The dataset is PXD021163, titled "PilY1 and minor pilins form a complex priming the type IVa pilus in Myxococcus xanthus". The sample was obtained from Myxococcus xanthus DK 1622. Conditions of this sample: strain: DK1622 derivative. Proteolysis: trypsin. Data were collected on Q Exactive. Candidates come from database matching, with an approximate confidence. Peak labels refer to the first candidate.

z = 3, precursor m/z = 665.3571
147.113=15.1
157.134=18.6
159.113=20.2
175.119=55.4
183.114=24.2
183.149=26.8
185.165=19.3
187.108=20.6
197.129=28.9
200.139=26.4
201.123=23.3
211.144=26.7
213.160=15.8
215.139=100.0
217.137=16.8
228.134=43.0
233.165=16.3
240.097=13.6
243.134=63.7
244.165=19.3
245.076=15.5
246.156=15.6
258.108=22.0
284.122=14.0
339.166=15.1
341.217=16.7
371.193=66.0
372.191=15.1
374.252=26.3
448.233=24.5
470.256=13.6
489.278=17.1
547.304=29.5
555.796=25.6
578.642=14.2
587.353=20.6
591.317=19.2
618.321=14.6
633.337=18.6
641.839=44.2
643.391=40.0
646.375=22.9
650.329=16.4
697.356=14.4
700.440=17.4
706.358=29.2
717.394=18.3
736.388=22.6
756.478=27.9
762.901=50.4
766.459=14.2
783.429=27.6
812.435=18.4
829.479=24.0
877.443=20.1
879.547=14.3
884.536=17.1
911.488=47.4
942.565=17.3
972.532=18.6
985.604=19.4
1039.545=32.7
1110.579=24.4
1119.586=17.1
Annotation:
ion	m/z
y1+	175.12
y3+	448.23
y4+	547.30
y5+	646.38
y6+	783.43
y8+	911.49
y9+	1039.55
y10+	1110.58
y10++	555.80
y11++	591.32
y12++	641.84
y13++	706.36
y14++	762.90
y15++	812.44
b2+	243.13
b3+	371.19
b4+	470.26
y13-H2O++	697.36
a2+	215.14
internal VL-CO	185.17
internal VL	213.16
internal EQ-H2O	240.10
internal EQ	258.11
internal TAAQ	372.19
Proposed peptide: LEQVLETAAQGAHVVLC[Carbamidomethyl]R - high, 99%
PTMs: carbamidomethylation on C17; Mass error: +4.0 ppm; Share of listed intensity explained: 49%; Backbone bonds with an ion: 14 of 17; Protein match: non-specific serine/threonine protein kinase (MXAN_4557, Q1D3P8); Neutral mass: 1993.049 Da; Order taken from the database: L1-E2, G11-A12, L16-C17
Probably co-isolated: AGVIKEPALQTQINALVAR/3 at m/z 664.72, with b3+ 228.13, y2+ 246.16, b4+ 341.22, y6+ 643.39, y7+ 756.48, y8+ 884.54